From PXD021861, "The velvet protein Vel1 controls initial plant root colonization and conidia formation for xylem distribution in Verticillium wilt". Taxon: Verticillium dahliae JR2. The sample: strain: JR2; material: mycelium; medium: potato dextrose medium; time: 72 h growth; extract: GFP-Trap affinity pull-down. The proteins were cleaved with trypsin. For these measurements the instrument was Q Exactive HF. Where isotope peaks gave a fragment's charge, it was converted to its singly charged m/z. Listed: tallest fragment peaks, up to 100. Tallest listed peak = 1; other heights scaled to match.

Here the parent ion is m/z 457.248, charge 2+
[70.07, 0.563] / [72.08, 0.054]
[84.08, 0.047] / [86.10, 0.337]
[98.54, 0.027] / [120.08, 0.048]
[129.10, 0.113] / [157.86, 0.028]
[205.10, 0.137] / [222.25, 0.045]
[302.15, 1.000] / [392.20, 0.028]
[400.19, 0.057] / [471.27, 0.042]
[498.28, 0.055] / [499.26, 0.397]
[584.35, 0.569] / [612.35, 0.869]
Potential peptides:
- (cam)-RGEVLPW (low, 55%)
- RGE(cam)VLPW (very low, 10%)
The fragments leave the site open.
Precursor neutral mass: 912.481 Da
Assignments for the first candidate:
- y1 +W, 205.10
- y2 +P, 302.15
- b3 +(cam)-RGE, 400.19
- b4 +V, 499.26
- b5 +L, 612.35
- a4, 471.27
- a5, 584.35
- imm. P, 70.07
- imm. V, 72.08
- imm. L/I, 86.10